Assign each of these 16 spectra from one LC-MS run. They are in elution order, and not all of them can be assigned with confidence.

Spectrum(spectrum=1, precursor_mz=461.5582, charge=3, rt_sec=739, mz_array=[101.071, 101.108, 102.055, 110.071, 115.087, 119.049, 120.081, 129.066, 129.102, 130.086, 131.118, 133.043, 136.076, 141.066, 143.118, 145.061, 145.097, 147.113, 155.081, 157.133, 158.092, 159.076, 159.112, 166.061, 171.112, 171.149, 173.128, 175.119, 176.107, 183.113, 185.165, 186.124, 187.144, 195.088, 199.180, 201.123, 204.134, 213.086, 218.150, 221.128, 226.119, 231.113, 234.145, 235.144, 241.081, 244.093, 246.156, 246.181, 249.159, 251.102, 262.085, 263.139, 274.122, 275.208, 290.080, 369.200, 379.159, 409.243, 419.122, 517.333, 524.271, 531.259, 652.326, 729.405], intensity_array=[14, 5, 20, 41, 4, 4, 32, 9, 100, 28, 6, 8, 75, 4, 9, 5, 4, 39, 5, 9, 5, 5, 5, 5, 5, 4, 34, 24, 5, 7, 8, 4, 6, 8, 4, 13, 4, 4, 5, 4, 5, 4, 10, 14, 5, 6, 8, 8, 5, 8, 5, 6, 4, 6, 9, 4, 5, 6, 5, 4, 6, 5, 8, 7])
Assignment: KLC(cam)EEAGADYVK
Estimated confidence: high, 99%
Assignments:
  147.11 y(1)
  246.18 y(2)
  409.24 y(3)
  524.27 y(4)
  652.33 y(6)
  531.26 b(4)
  129.10 y(1)-18
  130.09 y(1)-17
  101.11 a(1)
  244.09 int(GAD)
  419.12 int(C(cam)EE)
  102.06 immonium E
  133.04 immonium C(cam)
  136.08 immonium Y

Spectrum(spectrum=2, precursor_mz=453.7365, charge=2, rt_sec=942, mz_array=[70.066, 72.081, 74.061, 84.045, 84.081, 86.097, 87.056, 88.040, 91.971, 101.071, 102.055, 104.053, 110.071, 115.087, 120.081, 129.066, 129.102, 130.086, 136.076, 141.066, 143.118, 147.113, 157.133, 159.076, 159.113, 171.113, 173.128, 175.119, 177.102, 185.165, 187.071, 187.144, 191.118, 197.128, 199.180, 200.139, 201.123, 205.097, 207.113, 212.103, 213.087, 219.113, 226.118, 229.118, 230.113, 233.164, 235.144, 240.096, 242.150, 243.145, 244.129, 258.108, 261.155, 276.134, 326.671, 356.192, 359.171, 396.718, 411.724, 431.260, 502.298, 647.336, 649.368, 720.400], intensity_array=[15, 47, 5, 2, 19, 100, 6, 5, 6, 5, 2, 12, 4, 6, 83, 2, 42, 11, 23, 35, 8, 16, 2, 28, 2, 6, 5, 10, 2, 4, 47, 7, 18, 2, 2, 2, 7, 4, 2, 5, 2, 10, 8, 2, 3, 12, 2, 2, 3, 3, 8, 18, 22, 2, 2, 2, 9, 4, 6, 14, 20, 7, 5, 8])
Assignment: EGAFAVANK
Estimated confidence: fairly high, 90%
Assignments:
  147.11 y(1)
  261.16 y(2)
  431.26 y(4)
  502.30 y(5)
  649.37 y(6)
  720.40 y(7)
  187.07 b(2)
  258.11 b(3)
  129.10 y(1)-18
  130.09 y(1)-17
  243.15 y(2)-18
  244.13 y(2)-17
  240.10 b(3)-18
  102.06 a(1)
  159.08 a(2)
  230.11 a(3)
  101.07 int(GA-28)
  129.07 int(GA)
  143.12 int(AV-28)
  171.11 int(AV)
  191.12 int(AF-28)
  219.11 int(AF)
  242.15 int(AVA)
  276.13 int(GAF)
  356.19 int(AVAN)
  72.08 immonium V
  84.05 immonium E-18
  84.08 immonium K-17
  87.06 immonium N
  120.08 immonium F

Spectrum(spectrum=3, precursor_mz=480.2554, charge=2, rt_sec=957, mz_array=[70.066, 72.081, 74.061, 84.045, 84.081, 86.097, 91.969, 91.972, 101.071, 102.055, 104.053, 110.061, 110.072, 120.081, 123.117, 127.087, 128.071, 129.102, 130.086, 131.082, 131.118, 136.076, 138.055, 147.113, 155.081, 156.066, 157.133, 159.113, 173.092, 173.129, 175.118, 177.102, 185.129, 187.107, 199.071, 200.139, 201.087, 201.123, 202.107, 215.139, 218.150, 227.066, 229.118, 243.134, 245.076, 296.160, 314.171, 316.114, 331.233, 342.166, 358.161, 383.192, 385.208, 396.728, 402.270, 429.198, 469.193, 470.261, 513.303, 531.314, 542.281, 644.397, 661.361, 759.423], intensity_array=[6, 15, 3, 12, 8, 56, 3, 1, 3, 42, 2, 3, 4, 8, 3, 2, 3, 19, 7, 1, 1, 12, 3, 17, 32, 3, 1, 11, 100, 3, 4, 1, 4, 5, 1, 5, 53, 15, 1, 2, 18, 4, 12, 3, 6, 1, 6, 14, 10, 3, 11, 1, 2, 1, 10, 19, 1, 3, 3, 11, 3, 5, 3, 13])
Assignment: AEDIEALAK
Estimated confidence: high, 99%
Assignments:
  147.11 y(1)
  218.15 y(2)
  331.23 y(3)
  402.27 y(4)
  531.31 y(5)
  644.40 y(6)
  759.42 y(7)
  201.09 b(2)
  316.11 b(3)
  429.20 b(4)
  129.10 y(1)-18
  130.09 y(1)-17
  200.14 y(2)-18
  201.12 y(2)-17
  513.30 y(5)-18
  173.09 a(2)
  157.13 int(AL-28)
  185.13 int(AL)
  215.14 int(IE-28)
  227.07 int(ED-18)
  229.12 int(DI)
  243.13 int(IE)
  245.08 int(ED)
  296.16 int(IEA-18)
  314.17 int(IEA)
  358.16 int(EDI)
  385.21 int(EALA)
  84.05 immonium E-18
  84.08 immonium K-17
  86.10 immonium L/I
  102.06 immonium E

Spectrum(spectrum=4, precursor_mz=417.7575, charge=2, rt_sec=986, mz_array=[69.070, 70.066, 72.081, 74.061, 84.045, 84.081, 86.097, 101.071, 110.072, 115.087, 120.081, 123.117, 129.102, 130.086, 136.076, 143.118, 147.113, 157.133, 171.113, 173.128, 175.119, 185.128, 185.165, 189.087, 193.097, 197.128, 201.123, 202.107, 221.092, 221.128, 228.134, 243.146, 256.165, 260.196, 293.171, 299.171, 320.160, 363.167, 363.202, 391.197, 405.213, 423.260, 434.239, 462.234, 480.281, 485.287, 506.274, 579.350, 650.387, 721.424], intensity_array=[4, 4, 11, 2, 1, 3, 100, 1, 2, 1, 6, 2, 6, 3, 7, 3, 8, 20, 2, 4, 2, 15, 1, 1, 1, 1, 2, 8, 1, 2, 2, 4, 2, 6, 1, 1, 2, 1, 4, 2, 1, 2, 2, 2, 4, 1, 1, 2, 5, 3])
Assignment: IAAVGYIK
Estimated confidence: high, 98%
Assignments:
  147.11 y(1)
  260.20 y(2)
  423.26 y(3)
  480.28 y(4)
  579.35 y(5)
  650.39 y(6)
  721.42 y(7)
  185.13 b(2)
  256.17 b(3)
  129.10 y(1)-18
  130.09 y(1)-17
  157.13 a(2)
  143.12 int(AV-28)
  171.11 int(AV)
  193.10 int(GY-28)
  221.09 int(GY)
  228.13 int(AVG)
  299.17 int(AAVG)
  320.16 int(VGY)
  391.20 int(AVGY)
  72.08 immonium V
  84.08 immonium K-17
  86.10 immonium L/I
  136.08 immonium Y

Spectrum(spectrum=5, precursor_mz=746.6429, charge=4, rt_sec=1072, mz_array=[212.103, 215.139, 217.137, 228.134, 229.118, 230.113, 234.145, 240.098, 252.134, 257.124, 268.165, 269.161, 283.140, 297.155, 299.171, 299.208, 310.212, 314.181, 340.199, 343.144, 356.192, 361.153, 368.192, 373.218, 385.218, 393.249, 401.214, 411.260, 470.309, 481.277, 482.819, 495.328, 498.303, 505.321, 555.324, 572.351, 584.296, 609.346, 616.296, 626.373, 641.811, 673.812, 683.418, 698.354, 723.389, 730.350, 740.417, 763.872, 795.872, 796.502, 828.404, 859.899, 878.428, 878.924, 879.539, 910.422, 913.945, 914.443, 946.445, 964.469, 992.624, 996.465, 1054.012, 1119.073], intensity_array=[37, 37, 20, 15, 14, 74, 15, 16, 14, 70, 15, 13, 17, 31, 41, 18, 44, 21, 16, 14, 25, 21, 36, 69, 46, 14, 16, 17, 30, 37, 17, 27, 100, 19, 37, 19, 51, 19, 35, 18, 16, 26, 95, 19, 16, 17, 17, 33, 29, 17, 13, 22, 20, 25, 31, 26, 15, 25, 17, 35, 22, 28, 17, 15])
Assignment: KANALGKPVITATQMLDSM(ox)QENPRPTR
Estimated confidence: high, 99%
Assignments:
  373.22 y(3)
  626.37 y(5)
  740.42 y(6)
  616.30 y(10)^2+
  673.81 y(11)^2+
  730.35 y(12)^2+
  795.87 y(13)^2+
  859.90 y(14)^2+
  910.42 y(15)^2+
  996.47 y(17)^2+
  314.18 b(3)
  385.22 b(4)
  498.30 b(5)
  555.32 b(6)
  683.42 b(7)
  879.54 b(9)
  992.62 b(10)
  356.19 y(3)-17
  609.35 y(5)-17
  723.39 y(6)-17
  584.30 y(10)-64^2+
  641.81 y(11)-64^2+
  698.35 y(12)-64^2+
  763.87 y(13)-64^2+
  878.43 y(15)-64^2+
  964.47 y(17)-64^2+
  297.16 b(3)-17
  368.19 b(4)-17
  481.28 b(5)-17
  269.16 b(6)-18^2+
  470.31 a(5)
  212.10 int(NP)
  215.14 int(IT)
  229.12 int(LD)
  230.11 int(TQ)
  257.12 int(ANA)
  299.17 int(NAL)
  299.21 int(LGK)
  310.21 int(PVI)
  343.14 int(TQM-18)
  361.15 int(TQM)
  411.26 int(PVIT)
  878.92 y(15)-64^2+ 13C

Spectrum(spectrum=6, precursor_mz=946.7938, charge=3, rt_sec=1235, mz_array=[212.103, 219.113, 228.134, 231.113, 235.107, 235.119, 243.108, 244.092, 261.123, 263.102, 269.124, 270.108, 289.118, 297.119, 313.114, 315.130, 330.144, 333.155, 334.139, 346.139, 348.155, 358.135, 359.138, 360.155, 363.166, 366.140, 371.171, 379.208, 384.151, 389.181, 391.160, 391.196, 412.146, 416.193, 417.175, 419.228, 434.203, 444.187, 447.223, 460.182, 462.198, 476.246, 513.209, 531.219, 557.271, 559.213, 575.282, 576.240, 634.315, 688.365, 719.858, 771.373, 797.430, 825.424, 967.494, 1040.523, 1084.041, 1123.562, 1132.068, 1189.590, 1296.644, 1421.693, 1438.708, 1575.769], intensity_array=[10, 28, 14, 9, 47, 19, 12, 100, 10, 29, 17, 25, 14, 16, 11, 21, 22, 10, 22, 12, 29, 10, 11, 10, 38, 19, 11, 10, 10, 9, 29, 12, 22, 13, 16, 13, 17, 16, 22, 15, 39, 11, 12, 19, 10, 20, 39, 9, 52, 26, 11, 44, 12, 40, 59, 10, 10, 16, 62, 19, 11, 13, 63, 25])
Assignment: GADFANPSYVQIHPTC(cam)IPVHGTNQSK
Estimated confidence: fairly high, 90%
Assignments:
  476.25 y(4)
  634.32 y(6)
  771.37 y(7)
  967.49 y(9)
  1438.71 y(13)
  719.86 y(13)^2+
  1575.77 y(14)
  1132.07 y(20)^2+
  244.09 b(3)
  391.16 b(4)
  462.20 b(5)
  576.24 b(6)
  1421.69 y(13)-17
  1123.56 y(20)-17^2+
  444.19 b(5)-18
  559.21 b(6)-17
  363.17 a(4)
  434.20 a(5)
  212.10 int(NP)
  219.11 int(FA)
  228.13 int(VQ)
  235.11 int(DF-28)
  235.12 int(HP)
  243.11 int(NQ)
  263.10 int(DF)
  330.14 int(PSY-18)
  333.16 int(FAN)
  334.14 int(ADF)
  348.16 int(PSY)
  359.14 int(PTC(cam))
  379.21 int(QIH)
  391.20 int(YVQ)
  447.22 int(PSYV)
  575.28 int(PSYVQ)
  688.37 int(PSYVQI)

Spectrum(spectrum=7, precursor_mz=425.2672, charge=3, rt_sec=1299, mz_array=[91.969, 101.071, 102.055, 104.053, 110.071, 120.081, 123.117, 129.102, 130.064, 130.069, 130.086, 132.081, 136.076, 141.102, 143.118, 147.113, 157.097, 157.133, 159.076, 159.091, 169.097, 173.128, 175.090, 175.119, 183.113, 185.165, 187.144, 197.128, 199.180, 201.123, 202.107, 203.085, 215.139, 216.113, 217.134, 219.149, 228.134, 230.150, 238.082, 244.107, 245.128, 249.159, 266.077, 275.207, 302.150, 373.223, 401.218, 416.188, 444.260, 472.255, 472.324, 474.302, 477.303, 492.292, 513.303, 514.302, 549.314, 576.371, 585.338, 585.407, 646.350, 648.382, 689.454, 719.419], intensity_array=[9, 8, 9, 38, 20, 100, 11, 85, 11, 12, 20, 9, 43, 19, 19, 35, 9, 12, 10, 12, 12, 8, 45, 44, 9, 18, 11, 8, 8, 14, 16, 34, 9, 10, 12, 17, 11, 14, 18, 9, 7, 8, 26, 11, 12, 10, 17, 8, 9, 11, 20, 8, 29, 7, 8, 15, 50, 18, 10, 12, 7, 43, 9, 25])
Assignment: APFGVILVTTKK
Estimated confidence: fairly high, 95%
Assignments:
  147.11 y(1)
  275.21 y(2)
  477.30 y(4)
  576.37 y(5)
  689.45 y(6)
  169.10 b(2)
  472.26 b(5)
  585.34 b(6)
  129.10 y(1)-18
  130.09 y(1)-17
  230.15 y(4)-18^2+
  141.10 a(2)
  444.26 a(5)
  302.15 int(PFG)
  401.22 int(PFGV)
  514.30 int(PFGVI)
  120.08 immonium F

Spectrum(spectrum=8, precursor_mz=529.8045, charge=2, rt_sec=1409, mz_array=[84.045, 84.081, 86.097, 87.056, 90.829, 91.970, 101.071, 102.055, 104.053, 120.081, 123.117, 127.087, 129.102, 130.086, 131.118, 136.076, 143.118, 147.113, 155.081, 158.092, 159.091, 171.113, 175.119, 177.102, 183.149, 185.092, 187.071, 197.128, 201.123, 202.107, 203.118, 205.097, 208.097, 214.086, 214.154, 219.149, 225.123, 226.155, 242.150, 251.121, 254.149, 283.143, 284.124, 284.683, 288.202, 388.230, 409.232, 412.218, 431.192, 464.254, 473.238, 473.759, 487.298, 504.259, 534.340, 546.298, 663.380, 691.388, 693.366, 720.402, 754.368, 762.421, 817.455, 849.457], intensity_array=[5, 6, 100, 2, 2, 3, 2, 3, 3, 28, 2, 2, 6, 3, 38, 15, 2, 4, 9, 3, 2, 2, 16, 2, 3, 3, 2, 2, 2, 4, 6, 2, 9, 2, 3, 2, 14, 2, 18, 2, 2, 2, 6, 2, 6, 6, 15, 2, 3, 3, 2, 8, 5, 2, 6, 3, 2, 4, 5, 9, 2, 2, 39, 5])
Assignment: LQPGEFVIR
Estimated confidence: fairly high, 95%
Assignments:
  175.12 y(1)
  288.20 y(2)
  534.34 y(4)
  663.38 y(5)
  720.40 y(6)
  817.46 y(7)
  409.23 y(7)^2+
  242.15 b(2)
  158.09 y(1)-17
  464.25 y(8)-18^2+
  225.12 b(2)-17
  214.15 a(2)
  127.09 int(PG-28)
  155.08 int(PG)
  187.07 int(GE)
  284.12 int(PGE)
  431.19 int(PGEF)
  84.05 immonium E-18
  86.10 immonium L/I
  101.07 immonium Q
  102.06 immonium E
  120.08 immonium F

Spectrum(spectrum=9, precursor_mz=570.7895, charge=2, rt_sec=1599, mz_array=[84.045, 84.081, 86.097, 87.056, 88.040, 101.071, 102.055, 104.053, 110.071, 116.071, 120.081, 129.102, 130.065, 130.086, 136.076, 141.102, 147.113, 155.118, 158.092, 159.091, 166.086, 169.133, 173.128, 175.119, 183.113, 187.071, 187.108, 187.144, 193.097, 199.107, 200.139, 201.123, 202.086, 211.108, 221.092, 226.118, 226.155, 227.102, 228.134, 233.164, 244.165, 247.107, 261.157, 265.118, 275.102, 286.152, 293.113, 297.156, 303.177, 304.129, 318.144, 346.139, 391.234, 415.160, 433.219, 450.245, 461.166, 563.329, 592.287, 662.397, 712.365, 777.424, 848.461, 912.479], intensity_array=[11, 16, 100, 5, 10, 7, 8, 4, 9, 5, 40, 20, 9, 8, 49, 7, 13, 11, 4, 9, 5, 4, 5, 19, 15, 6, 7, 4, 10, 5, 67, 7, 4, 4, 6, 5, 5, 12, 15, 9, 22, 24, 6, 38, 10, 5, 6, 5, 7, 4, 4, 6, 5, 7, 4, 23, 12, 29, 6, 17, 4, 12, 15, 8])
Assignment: EYADVLFQR
Estimated confidence: high, 99%
Assignments:
  175.12 y(1)
  303.18 y(2)
  450.25 y(3)
  563.33 y(4)
  662.40 y(5)
  777.42 y(6)
  848.46 y(7)
  293.11 b(2)
  158.09 y(1)-17
  286.15 y(2)-17
  433.22 y(3)-17
  275.10 b(2)-18
  346.14 b(3)-18
  461.17 b(4)-18
  102.06 a(1)
  265.12 a(2)
  187.07 int(AD)
  233.16 int(LF-28)
  261.16 int(LF)
  84.05 immonium E-18
  86.10 immonium L/I
  88.04 immonium D
  101.07 immonium Q
  120.08 immonium F
  136.08 immonium Y

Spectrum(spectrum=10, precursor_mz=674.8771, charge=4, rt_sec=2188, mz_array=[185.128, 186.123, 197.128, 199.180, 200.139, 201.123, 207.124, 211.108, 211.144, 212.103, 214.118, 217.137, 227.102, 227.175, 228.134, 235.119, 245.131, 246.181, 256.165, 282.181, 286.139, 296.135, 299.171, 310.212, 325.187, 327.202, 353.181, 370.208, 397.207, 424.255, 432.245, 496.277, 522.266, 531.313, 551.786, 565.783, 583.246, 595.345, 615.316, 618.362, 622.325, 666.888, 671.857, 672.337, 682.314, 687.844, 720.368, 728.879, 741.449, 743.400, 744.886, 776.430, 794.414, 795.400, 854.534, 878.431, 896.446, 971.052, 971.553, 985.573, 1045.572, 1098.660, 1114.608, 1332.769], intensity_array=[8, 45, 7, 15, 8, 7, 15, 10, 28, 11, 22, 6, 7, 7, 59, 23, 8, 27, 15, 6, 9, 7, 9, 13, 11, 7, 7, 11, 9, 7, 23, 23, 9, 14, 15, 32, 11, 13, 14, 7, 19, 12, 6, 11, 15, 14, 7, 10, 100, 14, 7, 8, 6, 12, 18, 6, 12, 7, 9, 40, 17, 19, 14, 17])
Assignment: AALNVSAETGHVITPHIMIPLVGEVK
Estimated confidence: high, 99%
Assignments:
  246.18 y(2)
  432.25 y(4)
  531.31 y(5)
  741.45 y(7)
  854.53 y(8)
  985.57 y(9)
  1098.66 y(10)
  618.36 y(11)^2+
  1332.77 y(12)
  666.89 y(12)^2+
  971.05 y(18)^2+
  1114.61 y(21)^2+
  743.40 y(21)^3+
  776.43 y(22)^3+
  256.17 b(3)
  370.21 b(4)
  353.18 b(4)-17
  896.45 b(10)-18
  286.14 int(VGE)
  296.14 int(TGH)
  299.17 int(ALN)
  310.21 int(PLV)
  327.20 int(LNV)
  496.28 int(PLVGE)
  595.35 int(PLVGEV)
  971.55 y(18)^2+ 13C

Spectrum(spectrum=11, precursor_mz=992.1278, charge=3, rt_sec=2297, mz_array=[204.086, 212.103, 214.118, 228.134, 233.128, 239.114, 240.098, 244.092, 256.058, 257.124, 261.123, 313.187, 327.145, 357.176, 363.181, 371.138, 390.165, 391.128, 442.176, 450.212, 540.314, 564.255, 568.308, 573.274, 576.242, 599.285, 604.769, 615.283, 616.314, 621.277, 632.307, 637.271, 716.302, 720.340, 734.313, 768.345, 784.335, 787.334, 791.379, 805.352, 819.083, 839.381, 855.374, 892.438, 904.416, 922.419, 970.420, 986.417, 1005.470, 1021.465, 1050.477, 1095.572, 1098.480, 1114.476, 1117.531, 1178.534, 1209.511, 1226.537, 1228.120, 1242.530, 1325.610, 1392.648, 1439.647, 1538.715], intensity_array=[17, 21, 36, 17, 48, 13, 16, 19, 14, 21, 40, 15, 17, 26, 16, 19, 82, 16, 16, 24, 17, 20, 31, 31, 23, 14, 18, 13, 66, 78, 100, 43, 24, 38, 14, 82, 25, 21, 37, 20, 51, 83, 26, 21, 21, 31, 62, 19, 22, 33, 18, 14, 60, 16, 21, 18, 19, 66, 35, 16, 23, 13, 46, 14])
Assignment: KM(ox)NEIPYEWGTAVNVQQM(ox)AFGNSGDR
Estimated confidence: fairly high, 90%
Assignments:
  970.42 y(9)
  1098.48 y(10)
  1226.54 y(11)
  1325.61 y(12)
  1439.65 y(13)
  720.34 y(13)^2+
  1538.72 y(14)
  632.31 b(5)
  892.44 b(7)
  1021.47 b(8)
  805.35 y(8)-18
  1209.51 y(11)-17
  604.77 y(11)-18^2+
  615.28 b(5)-17

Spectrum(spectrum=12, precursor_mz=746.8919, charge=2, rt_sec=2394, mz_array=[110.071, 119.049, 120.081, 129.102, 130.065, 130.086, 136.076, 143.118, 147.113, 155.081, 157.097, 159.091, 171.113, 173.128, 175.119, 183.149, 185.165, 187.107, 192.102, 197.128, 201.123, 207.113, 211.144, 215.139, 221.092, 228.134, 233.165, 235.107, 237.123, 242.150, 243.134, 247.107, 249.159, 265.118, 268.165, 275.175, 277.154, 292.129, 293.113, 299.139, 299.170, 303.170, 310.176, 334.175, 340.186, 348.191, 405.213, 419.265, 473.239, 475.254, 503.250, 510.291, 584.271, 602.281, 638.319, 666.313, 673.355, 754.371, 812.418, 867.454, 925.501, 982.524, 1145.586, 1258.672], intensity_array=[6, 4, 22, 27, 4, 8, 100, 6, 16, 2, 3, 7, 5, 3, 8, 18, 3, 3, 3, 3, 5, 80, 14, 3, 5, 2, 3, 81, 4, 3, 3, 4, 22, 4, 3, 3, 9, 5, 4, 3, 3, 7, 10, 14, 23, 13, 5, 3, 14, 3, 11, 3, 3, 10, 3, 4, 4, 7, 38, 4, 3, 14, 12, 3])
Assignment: no peptide assigned

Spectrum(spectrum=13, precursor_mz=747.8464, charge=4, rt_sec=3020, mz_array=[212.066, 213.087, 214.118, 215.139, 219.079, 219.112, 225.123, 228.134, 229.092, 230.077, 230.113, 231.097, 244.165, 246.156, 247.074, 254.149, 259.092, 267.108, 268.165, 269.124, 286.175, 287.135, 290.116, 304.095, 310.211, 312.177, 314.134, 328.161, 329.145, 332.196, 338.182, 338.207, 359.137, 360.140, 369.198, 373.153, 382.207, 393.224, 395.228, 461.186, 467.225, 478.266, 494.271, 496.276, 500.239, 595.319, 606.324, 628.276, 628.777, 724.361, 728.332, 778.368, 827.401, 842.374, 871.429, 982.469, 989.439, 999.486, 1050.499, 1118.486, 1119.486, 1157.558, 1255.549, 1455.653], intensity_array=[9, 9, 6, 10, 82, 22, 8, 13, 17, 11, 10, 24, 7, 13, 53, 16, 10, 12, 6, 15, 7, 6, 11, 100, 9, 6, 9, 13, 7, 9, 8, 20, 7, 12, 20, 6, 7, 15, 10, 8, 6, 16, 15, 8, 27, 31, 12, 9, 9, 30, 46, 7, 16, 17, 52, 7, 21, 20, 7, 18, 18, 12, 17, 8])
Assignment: DMGMTTEELNNVVVSLHEFNPMMGHR
Estimated confidence: fairly high, 90%
Assignments:
  312.18 y(2)
  369.20 y(3)
  500.24 y(4)
  728.33 y(6)
  842.37 y(7)
  989.44 y(8)
  1118.49 y(9)
  1255.55 y(10)
  628.28 y(10)^2+
  1455.65 y(12)
  827.40 y(14)^2+
  247.07 b(2)
  304.10 b(3)
  982.47 y(17)-17^2+
  219.08 a(2)
  213.09 int(TE-18)
  214.12 int(NV)
  228.13 int(LN)
  229.09 int(NN)
  231.10 int(TE)
  259.09 int(EE)
  267.11 int(HE)
  268.17 int(VVS-18)
  286.18 int(VVS)
  290.12 int(GMT)
  328.16 int(NNV)
  338.18 int(SLH)
  360.14 int(TEE)
  461.19 int(TTEE)
  467.23 int(SLHE)
  628.78 y(10)^2+ 13C
  1119.49 y(9) 13C

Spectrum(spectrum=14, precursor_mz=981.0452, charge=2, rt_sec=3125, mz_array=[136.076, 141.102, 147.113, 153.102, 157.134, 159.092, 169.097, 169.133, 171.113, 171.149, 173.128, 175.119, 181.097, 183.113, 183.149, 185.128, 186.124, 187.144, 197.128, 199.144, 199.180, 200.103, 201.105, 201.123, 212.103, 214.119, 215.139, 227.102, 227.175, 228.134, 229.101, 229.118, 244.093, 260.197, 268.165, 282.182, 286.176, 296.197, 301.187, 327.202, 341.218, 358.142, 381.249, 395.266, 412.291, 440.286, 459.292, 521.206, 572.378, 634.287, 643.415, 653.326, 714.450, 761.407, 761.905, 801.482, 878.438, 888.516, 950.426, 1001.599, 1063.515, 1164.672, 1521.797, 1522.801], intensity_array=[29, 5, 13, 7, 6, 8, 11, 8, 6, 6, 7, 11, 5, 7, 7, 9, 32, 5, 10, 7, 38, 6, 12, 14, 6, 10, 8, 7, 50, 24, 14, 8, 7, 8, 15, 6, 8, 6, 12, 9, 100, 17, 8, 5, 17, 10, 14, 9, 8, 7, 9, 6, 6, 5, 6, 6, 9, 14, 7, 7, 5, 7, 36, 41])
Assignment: LLNVPMEYLSSAAIAQLK
Estimated confidence: high, 99%
Assignments:
  147.11 y(1)
  260.20 y(2)
  459.29 y(4)
  572.38 y(5)
  643.42 y(6)
  714.45 y(7)
  801.48 y(8)
  888.52 y(9)
  1001.60 y(10)
  1164.67 y(11)
  1521.80 y(14)
  761.41 y(14)^2+
  227.18 b(2)
  341.22 b(3)
  440.29 b(4)
  199.18 a(2)
  412.29 a(4)
  157.13 int(AI-28)
  169.13 int(VP-28)
  173.13 int(LS-28)
  183.11 int(LS-18)
  185.13 int(AI)
  186.12 int(NV-28)
  197.13 int(VP)
  200.10 int(AQ)
  201.11 int(PM-28)
  201.12 int(LS)
  214.12 int(NV)
  228.13 int(LN)
  229.10 int(PM)
  327.20 int(LNV)
  358.14 int(PME)
  521.21 int(PMEY)
  634.29 int(PMEYL)
  136.08 immonium Y
  761.91 y(14)^2+ 13C
  1522.80 y(14) 13C

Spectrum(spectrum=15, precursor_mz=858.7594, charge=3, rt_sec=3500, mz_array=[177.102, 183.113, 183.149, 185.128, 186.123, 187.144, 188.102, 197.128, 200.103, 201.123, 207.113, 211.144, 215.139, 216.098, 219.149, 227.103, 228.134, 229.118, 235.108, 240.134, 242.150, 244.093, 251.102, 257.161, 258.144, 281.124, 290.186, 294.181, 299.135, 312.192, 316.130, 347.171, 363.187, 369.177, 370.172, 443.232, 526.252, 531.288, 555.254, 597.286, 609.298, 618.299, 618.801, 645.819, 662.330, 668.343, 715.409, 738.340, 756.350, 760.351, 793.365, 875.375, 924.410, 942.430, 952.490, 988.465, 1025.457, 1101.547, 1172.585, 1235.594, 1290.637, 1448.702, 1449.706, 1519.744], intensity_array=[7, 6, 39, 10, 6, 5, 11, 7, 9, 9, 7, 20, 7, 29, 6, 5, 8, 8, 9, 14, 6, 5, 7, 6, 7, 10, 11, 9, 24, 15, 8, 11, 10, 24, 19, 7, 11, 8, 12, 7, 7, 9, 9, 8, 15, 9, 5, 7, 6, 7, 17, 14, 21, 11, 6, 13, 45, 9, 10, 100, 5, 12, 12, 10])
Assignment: NTTAPAAEWIAGGVPITMMMNIER
Estimated confidence: fairly high, 90%
Assignments:
  531.29 y(4)
  662.33 y(5)
  793.37 y(6)
  924.41 y(7)
  1025.46 y(8)
  1235.59 y(10)
  618.30 y(10)^2+
  1448.70 y(13)
  1519.74 y(14)
  216.10 b(2)
  756.35 b(8)
  942.43 b(9)
  299.14 b(3)-18
  370.17 b(4)-18
  609.30 b(7)-18
  738.34 b(8)-18
  188.10 a(2)
  183.15 int(PI-28)
  185.13 int(IA)
  187.14 int(IT-28)
  197.13 int(VP)
  211.14 int(PI)
  215.14 int(IT)
  228.13 int(NI)
  240.13 int(APA)
  242.15 int(IAG)
  294.18 int(PIT-18)
  312.19 int(PIT)
  316.13 int(EW)
  369.18 int(PAAE)
  443.23 int(PITM)
  555.25 int(PAAEW)
  668.34 int(PAAEWI)
  618.80 y(10)^2+ 13C
  1449.71 y(13) 13C

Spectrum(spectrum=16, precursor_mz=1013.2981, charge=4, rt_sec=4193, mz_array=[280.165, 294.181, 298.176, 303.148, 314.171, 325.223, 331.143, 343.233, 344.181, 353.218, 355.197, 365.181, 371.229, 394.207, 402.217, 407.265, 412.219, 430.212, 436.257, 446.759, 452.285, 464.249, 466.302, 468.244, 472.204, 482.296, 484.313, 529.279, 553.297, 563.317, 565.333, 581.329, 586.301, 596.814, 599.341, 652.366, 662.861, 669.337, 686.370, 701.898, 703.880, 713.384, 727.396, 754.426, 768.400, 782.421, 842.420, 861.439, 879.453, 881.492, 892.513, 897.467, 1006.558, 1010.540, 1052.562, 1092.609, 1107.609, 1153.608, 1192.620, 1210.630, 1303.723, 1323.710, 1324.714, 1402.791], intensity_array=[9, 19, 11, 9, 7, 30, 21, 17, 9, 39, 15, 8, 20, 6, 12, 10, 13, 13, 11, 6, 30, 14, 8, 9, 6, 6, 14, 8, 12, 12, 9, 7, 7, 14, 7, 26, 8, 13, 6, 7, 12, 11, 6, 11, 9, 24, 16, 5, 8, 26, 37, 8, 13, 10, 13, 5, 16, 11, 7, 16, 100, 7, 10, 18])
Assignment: TVGIINEDPLTGITEIAEPVGVVC(cam)GIVPVTNPTSTVIFK
Estimated confidence: fairly high, 90%
Assignments:
  294.18 y(2)
  407.27 y(3)
  892.51 y(8)
  446.76 y(8)^2+
  1006.56 y(9)
  1107.61 y(10)
  1303.72 y(12)
  652.37 y(12)^2+
  1402.79 y(13)
  701.90 y(13)^2+
  1092.61 y(21)^2+
  371.23 b(4)
  484.31 b(5)
  727.40 b(7)
  842.42 b(8)
  1052.56 b(10)
  1153.61 b(11)
  1210.63 b(12)
  1323.71 b(13)
  353.22 b(4)-18
  466.30 b(5)-18
  581.33 b(6)-17
  1192.62 b(12)-18
  343.23 a(4)
  280.17 int(PVT-18)
  298.18 int(PVT)
  314.17 int(EIA)
  331.14 int(C(cam)GI)
  344.18 int(ITE)
  412.22 int(PVTN)
  430.21 int(VC(cam)GI)
  452.29 int(PVGVV)
  472.20 int(INED)
  482.30 int(PLTGI)
  599.34 int(PTSTVI)
  1324.71 b(13) 13C

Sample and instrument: Proteins were proteolysed with trypsin. Instrument: Q Exactive (fragmentation by HCD).